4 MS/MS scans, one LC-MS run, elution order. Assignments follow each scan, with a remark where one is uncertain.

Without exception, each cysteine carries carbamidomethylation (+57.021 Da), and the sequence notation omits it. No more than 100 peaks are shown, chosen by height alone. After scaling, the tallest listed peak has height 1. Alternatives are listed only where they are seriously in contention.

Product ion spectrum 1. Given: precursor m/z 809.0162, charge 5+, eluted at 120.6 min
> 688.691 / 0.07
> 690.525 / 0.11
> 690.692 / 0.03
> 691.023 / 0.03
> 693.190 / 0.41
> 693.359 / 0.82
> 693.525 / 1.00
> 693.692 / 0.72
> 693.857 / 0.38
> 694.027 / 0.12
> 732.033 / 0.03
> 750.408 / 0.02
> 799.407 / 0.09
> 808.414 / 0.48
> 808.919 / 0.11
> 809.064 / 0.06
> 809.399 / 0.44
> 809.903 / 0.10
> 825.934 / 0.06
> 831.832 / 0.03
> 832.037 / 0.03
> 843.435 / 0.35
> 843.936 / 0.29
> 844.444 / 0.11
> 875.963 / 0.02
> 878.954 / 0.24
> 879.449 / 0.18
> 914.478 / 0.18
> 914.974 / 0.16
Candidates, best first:
1. TPVNNLPPRPVHEGAAVSSGTEAAGEAETADRPVLVTEAK isolated at M+3: about even
2. TPVNN[Deamidated]LPPRPVHEGAAVSSGTEAAGEAETADRPVLVTEAK isolated at M+2: less likely
3. TPVN[Deamidated]NLPPRPVHEGAAVSSGTEAAGEAETADRPVLVTEAK isolated at M+2: less likely
Precursor neutral mass: 4040.045 Da (M+3 peak)
Fragment matches for the leading candidate:
750.408: y14++
843.435: y16++ +GE
878.954: y17++ +A
914.478: y18++ +A
825.934: b16++
808.414: p^5
843.936: y16++ M+1
844.444: y16++ M+2
879.449: y17++ M+1
914.974: y18++ M+1

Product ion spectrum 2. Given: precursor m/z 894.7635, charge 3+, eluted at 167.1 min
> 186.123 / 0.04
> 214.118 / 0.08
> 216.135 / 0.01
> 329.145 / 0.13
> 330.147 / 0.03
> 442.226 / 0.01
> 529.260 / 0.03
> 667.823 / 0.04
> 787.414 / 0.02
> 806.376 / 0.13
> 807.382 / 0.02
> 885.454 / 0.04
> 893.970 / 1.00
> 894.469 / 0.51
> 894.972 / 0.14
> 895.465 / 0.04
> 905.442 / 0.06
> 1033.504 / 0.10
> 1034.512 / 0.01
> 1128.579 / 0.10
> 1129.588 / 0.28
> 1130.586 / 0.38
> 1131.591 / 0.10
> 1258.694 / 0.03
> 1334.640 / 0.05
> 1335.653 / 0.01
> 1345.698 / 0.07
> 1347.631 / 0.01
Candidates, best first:
1. LSGFGQTGPMKDQPGFGAVGESMGGLR isolated at M+1: about even
Precursor neutral mass: 2681.269 Da (M+1 peak)
Fragment matches:
806.376: y8
905.442: y9 +V
1033.504: y11 +GA
1334.640: y14 +PGF
667.823: y14++
1347.631: b13
807.382: y8 M+1
1034.512: y11 M+1
1335.653: y14 M+1

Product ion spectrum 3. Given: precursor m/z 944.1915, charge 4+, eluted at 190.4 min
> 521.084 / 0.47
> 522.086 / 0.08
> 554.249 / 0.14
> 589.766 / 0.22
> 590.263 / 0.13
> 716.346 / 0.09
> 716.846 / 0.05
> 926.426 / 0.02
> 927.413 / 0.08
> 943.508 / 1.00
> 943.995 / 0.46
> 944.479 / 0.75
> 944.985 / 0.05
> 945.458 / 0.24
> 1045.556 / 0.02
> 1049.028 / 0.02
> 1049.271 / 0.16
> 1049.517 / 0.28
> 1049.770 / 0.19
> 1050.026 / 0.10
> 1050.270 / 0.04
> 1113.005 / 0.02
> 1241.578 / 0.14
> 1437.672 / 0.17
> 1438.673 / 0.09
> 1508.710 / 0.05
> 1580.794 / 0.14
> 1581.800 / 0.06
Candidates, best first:
1. HRN[Deamidated]GYSIYDAIGTVTSGGDEAVAPVGWASPDTHDQK isolated at M+1: about even
Precursor neutral mass: 3772.737 Da (M+1 peak)
Fragment matches:
927.413: y8
1437.672: y13
1508.710: y14 +A
1113.005: y22++
1241.578: y25++ +GTV
554.249: b9++
589.766: b10++ +A
716.346: b13-H2O++
590.263: b10++ M+1
716.846: b13-H2O++ M+1
1438.673: y13 M+1

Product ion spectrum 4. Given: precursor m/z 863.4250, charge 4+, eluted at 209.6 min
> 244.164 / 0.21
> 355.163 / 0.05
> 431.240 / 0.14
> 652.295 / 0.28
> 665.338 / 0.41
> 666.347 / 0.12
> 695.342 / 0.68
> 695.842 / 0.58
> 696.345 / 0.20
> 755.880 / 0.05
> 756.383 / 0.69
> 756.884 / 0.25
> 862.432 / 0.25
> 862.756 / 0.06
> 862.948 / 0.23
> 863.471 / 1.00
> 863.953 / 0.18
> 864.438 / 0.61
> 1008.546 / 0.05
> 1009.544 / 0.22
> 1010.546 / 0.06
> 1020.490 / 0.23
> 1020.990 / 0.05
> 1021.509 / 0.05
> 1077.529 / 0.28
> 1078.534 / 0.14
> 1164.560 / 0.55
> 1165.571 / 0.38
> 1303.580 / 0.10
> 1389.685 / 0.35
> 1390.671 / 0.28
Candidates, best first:
1. QSGTVKWFNDEKGYGFITPQSGDDLFVHFK isolated at M+3: about even
Precursor neutral mass: 3449.671 Da (M+3 peak)
Fragment matches:
431.240: y3 +HFK
1077.529: y9
1164.560: y10 +S
1389.685: y12 +PQ
695.342: y12++
695.842: y12++ M+1
696.345: y12++ M+2
1078.534: y9 M+1
1165.571: y10 M+1

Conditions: organism=Pseudomonas putida KT2440. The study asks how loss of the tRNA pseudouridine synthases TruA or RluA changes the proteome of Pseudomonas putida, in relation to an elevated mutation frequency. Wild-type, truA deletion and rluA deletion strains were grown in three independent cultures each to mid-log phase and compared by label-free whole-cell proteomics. Conditions of this sample: strain: PaW85 (KT2440 isogenic); material: whole cells; genotype: rluA deletion; medium: M9 glucose + casamino acids; time: mid-log phase. The peptides come from proteins digested with trypsin. Instrument: LTQ Orbitrap XL.